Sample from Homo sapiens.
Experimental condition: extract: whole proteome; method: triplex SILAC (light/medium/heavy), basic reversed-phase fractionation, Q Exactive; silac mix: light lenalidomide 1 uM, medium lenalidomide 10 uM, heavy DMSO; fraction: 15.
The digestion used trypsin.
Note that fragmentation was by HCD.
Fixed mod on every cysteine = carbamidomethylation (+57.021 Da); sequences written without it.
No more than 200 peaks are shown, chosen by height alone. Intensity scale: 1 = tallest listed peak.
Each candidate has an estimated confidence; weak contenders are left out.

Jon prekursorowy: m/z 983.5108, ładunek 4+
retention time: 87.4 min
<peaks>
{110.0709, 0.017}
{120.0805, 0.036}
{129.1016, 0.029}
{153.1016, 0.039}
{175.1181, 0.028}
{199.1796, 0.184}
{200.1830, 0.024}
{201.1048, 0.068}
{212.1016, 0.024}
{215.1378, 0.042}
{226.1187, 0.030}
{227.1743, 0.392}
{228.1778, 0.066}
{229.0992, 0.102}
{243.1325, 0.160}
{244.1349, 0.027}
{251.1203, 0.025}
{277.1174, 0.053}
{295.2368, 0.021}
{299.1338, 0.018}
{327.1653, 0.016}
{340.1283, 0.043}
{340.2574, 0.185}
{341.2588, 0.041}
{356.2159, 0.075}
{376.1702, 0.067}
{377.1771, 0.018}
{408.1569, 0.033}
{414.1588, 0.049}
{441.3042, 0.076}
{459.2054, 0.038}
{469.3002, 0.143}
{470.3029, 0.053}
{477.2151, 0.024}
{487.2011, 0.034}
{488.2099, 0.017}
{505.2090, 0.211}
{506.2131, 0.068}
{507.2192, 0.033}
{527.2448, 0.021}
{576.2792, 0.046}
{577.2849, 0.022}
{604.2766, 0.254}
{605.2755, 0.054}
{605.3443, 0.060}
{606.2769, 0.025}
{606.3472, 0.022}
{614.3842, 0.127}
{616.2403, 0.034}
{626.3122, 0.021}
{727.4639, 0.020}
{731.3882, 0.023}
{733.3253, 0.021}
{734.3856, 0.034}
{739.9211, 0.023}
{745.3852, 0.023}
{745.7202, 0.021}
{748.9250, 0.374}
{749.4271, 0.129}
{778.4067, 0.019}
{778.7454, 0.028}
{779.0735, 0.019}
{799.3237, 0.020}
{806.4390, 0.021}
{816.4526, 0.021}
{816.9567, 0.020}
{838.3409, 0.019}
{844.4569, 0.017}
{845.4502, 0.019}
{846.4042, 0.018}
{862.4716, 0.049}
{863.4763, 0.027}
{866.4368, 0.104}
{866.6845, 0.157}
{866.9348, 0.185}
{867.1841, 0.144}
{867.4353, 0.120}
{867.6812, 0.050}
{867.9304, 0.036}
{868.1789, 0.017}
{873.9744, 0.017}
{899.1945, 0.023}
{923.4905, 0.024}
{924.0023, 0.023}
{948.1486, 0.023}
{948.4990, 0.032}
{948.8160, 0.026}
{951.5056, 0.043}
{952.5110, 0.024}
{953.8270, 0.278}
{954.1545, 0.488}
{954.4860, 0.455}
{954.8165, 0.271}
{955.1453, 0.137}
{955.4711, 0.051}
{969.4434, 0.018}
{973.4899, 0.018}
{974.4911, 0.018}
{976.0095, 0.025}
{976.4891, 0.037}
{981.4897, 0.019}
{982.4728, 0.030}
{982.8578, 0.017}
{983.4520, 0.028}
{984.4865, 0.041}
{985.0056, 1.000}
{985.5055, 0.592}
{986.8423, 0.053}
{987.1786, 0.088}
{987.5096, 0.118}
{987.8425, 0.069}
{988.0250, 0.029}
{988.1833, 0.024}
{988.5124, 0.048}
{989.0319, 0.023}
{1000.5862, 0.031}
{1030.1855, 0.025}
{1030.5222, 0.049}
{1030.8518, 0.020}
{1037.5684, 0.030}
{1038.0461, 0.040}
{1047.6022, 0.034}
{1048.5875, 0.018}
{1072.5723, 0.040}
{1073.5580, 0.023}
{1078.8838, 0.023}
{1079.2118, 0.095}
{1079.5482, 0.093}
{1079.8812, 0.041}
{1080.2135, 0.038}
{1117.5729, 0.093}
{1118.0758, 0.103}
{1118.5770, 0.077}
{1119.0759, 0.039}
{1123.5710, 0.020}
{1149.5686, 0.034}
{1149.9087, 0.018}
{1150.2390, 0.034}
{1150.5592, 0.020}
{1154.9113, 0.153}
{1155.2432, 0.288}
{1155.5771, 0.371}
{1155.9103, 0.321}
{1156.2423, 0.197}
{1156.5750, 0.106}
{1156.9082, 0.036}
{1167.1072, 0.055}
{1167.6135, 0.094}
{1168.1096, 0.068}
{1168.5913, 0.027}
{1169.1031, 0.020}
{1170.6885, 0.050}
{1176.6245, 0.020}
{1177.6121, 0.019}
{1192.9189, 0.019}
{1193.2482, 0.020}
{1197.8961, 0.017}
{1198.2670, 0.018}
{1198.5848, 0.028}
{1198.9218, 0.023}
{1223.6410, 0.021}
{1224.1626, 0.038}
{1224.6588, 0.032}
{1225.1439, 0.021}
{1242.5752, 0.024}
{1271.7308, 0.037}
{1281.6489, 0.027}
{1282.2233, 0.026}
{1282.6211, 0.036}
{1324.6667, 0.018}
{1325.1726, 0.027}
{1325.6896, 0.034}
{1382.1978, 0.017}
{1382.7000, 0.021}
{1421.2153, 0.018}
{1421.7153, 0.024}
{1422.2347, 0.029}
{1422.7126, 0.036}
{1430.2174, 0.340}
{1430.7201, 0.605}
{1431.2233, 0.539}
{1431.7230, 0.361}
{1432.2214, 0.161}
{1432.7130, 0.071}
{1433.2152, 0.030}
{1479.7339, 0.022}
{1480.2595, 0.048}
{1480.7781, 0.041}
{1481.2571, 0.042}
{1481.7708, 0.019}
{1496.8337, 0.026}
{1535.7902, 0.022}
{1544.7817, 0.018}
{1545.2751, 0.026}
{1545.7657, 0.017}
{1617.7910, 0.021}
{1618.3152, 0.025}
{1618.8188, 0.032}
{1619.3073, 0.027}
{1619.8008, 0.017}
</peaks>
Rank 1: LLLEPMFEVPNSDIVCVEVDKEVVEGKKEPGYIR [99%]
Elemental formula: C176H284N42O55S2
Calculated monoisotopic mass: 3930.0159 Da
Share of listed intensity explained: 54%
Cleavages seen: 22 of 33
From protein: ATP-dependent clpX-like chaperone, mitochondrial (CLPX, O76031)
Protein's organism: Homo sapiens
Ions assigned: 120.0805 (imm(F)), 175.1181 (y1), 199.1796 (a2), 200.1830 (a2 isotope), 227.1743 (b2), 228.1778 (b2 isotope), 299.1338 (int. PNS), 340.2574 (b3), 341.2588 (b3 isotope), 356.2159 (int. LLE), 376.1702 (int. PMF), 377.1771 (int. PMF isotope), 408.1569 (int. MFE), 414.1588 (int. PNSD), 441.3042 (a4), 469.3002 (b4), 470.3029 (b4 isotope), 505.2090 (int. EPMF), 506.2131 (int. EPMF isotope), 507.2192 (int. EPMF 2nd isotope), 527.2448 (int. PNSDI), 604.2766 (int. PMFEV), 605.2755 (int. PMFEV isotope), 605.3443 (y5), 606.2769 (int. PMFEV 2nd isotope), 606.3472 (y5 isotope), 626.3122 (int. PNSDIV), 734.3856 (y6), 745.3852 (y19 3+), 745.7202 (y19 3+ isotope), 778.4067 (y20 3+), 778.7454 (y20 3+ isotope), 779.0735 (y20 3+ 2nd isotope), 816.4526 (y14 2+), 816.9567 (y14 2+ isotope), 844.4569 (b7), 845.4502 (y7-NH3), 862.4716 (y7), 863.4763 (y7 isotope), 873.9744 (y15 2+), 923.4905 (y16 2+), 953.8270 (y25 3+), 954.1545 (y25 3+ isotope), 954.4860 (y25 3+ 2nd isotope), 954.8165 (y25 3+ 3rd isotope), 973.4899 (b8), 974.4911 (b8 isotope), 986.8423 (y26 3+), 987.1786 (y26 3+ isotope), 987.5096 (y26 3+ 2nd isotope), 987.8425 (y26 3+ 3rd isotope), 988.0250 (y17 2+), 1037.5684 (y18 2+), 1047.6022 (y9), 1072.5723 (b9), 1078.8838 (y28 3+), 1117.5729 (y19 2+), 1118.0758 (y19 2+ isotope), 1118.5770 (y19 2+ 2nd isotope), 1119.0759 (y19 2+ 3rd isotope), 1154.9113 (y30 3+), 1155.2432 (y30 3+ isotope), 1155.5771 (y30 3+ 2nd isotope), 1155.9103 (y30 3+ 3rd isotope), 1167.1072 (y20 2+), 1167.6135 (y20 2+ isotope), 1168.1096 (y20 2+ 2nd isotope), 1176.6245 (y10), 1223.6410 (y21 2+), 1324.6667 (y23 2+), 1325.1726 (y23 2+ isotope), 1421.2153 (y25-H2O 2+), 1421.7153 (y25-H2O 2+ isotope), 1430.2174 (y25 2+), 1430.7201 (y25 2+ isotope), 1431.2233 (y25 2+ 2nd isotope), 1431.7230 (y25 2+ 3rd isotope), 1479.7339 (y26 2+), 1535.7902 (y27-NH3 2+), 1617.7910 (y28 2+)